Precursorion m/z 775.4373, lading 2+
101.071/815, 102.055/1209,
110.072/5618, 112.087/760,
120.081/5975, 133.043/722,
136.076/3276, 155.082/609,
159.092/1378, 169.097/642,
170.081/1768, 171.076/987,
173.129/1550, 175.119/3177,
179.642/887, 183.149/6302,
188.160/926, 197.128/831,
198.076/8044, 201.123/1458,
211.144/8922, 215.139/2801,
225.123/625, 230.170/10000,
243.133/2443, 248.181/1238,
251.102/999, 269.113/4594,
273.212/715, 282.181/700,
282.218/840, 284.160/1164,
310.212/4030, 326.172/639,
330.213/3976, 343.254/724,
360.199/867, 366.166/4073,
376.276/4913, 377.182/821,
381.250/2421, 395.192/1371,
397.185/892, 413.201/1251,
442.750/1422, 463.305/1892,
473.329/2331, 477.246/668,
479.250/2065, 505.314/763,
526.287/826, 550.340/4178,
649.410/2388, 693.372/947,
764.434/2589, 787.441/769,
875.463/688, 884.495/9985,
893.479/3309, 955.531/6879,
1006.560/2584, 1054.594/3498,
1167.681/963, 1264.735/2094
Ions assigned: 376.276: y1, 463.305: y2, 550.340: y3, 649.410: y4, 764.434: y5, 893.479: y6, 1006.560: y7, 243.133: b2, 875.463: y6-H2O, 225.123: b2-H2O, 326.172: b3-H2O, 413.201: b4-H2O, 526.287: b5-H2O, 102.055: a1, 215.139: a2, 230.170: cleaved tag
Match: ELTSLLEDVSSK[TMT6plex]
Chance of being right: 90%
Could also be: none in contention
PTMs: a TMT 6/10/11-plex tag on K12
Chemical formula: C64[13C]4H117N14[15N]O25
Monoisotopic mass: 1548.8450 Da
Explained intensity: 27%
Organism: Canis lupus

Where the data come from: The sample was obtained from Canis lupus familiaris. Cerebrospinal fluid proteomes of healthy dogs, dogs with idiopathic epilepsy with or without antiepileptic medication, and dogs with seizures due to structural brain abnormalities were compared. Individual samples were TMT-labelled and multiplexed with a pooled internal standard. Proteins were cut into peptides with trypsin. The instrument used was Q Exactive Plus.